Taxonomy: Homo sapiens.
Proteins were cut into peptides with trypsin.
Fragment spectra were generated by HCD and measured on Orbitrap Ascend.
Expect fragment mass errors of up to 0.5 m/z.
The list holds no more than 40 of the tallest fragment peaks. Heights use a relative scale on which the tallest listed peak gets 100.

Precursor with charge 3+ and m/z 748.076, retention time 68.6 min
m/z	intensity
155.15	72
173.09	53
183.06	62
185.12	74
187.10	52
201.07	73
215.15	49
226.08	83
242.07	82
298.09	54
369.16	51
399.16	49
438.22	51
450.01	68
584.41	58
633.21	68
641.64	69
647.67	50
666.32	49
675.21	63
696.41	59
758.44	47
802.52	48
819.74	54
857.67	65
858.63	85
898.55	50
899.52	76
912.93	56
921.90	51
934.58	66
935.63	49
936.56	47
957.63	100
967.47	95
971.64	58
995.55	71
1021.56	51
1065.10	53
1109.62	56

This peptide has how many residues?
Residue count: 20.

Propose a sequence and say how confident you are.
ISQAEEEDQQLLGHLLLVAK[+8.0142] [99%]

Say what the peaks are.
y1+ (155.15), a2+ (173.09), b2-H2O+ (183.06), b2+ (201.07), y2+ (226.08), y4+ (438.22), y15++ (857.67), y8+ (858.63), y16++ (921.90), y17++ (957.63), y9+ (971.64), y18++ (1021.56), y19++ (1065.10)

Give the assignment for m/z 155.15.
m/z: 155.15 | Ion: y1+ | Description: the last residue (K), charge 1+

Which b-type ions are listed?
b2.

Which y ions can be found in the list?
y1, y2, y4, y8, y9, y15, y16, y17, y18 and y19.

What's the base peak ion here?
The signal at m/z 957.63 is annotated y17++: the last 17 residues (AEEEDQQLLGHLLLVAK), charge 2+.